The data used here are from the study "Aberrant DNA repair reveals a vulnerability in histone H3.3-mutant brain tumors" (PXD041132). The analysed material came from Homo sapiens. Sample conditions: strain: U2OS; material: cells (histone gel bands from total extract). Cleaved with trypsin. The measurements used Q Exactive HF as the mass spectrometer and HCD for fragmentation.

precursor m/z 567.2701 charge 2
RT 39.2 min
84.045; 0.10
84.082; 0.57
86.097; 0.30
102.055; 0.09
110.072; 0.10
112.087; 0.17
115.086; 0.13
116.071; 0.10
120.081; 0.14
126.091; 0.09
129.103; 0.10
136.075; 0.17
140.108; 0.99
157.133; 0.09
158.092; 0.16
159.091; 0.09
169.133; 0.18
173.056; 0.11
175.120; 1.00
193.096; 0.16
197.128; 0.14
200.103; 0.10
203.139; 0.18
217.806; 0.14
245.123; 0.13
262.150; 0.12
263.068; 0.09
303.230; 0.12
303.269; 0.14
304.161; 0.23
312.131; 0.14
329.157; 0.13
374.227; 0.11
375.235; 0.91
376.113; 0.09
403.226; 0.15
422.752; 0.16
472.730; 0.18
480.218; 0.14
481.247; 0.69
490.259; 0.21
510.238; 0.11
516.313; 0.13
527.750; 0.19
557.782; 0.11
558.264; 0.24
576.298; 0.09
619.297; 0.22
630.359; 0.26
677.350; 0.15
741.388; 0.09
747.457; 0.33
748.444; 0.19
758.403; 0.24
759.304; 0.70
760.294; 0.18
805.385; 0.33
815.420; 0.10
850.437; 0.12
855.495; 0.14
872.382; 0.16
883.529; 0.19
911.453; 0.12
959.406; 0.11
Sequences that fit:
1. GDRWEDLSR - almost certain, 99%
Chemical formula: C47H72N16O17
Precursor error: -0.4 ppm
Share of listed intensity explained: 47%
Backbone bonds with an ion: 7 of 8
Source protein: Translation initiation factor eIF2B subunit gamma (EIF2B3, Q9NR50)
Organism: Homo sapiens
Peak assignments:
175.12: y1
262.15: y2
375.24: y3
490.26: y4
619.30: y5
805.39: y6
481.25: y7(2+)
173.06: b2
329.16: b3
759.30: b6
872.38: b7
959.41: b8
480.22: b8(2+)
158.09: y1-NH3
245.12: y2-NH3
472.73: y7-NH3(2+)
312.13: b3-NH3
558.26: p-H2O(2+)
84.05: E-H2O immonium
86.10: L/I immonium
102.06: E immonium
112.09: R-NH3 immonium
159.09: W immonium